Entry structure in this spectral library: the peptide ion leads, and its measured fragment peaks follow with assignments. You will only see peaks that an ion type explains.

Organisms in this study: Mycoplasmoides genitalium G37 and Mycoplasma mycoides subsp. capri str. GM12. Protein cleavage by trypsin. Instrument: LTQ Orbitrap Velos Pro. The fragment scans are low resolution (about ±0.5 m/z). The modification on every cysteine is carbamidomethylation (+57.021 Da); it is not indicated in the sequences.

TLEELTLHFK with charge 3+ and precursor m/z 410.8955
187.1 <159> [a2] / 215.1 <100> [b2] / 435.4 <26> [y7-H2O++]
444.5 <35> [y7++] / 500.0 <382> [y8-H2O++] / 509.0 <1000> [y8++]
565.6 <90> [y9++]
Estimated probability: 0.99